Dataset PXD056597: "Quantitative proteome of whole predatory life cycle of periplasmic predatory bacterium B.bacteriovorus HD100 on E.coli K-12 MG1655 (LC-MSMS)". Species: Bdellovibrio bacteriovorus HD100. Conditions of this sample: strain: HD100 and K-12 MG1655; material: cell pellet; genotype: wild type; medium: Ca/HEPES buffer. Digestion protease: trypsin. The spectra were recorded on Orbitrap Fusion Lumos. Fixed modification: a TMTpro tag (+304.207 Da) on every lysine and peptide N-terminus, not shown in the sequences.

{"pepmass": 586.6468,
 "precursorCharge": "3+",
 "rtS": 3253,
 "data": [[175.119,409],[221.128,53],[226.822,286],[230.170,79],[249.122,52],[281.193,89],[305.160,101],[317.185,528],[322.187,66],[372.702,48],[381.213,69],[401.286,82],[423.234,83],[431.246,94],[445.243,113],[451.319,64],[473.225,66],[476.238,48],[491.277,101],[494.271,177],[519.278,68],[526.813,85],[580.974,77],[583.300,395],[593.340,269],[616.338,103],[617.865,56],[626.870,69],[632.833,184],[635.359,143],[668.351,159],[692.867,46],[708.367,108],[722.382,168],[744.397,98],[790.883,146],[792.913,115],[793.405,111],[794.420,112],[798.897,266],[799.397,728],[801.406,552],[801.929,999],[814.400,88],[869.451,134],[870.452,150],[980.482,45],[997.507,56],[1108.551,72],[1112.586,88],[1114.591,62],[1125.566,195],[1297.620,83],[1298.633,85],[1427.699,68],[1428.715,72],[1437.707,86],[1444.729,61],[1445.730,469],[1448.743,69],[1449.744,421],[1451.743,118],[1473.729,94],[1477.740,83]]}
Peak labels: 317.185 b3^2, 175.119 y1, 583.300 b7^2, 593.340 y5, 1125.566 y9, 632.833 b8^2, 494.271 y4, 722.382 y6, 668.351 b9^2, 869.451 y7, 445.243 b5^2, 616.338 b3-NH3, 305.160 y2-NH3, 744.397 b4-NH3, 1298.633 y11+i, 423.234 y3, 1297.620 y11, 580.974 precursor-NH3^3, 381.213 b4^2, 322.187 y2, 997.507 y8, 372.702 b4-NH3^2, 980.482 y8-NH3
Match: RGDQQFEVATFR
Conf.: 99%
Formula: C71[13C]7H121N21[15N]2O23 | Error: +0.3 ppm | Share of listed intensity explained: 36% | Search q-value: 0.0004 | Protein: Poly(A) polymerase (pcnB, Q6MHS6) | Neutral mass: 1756.919 Da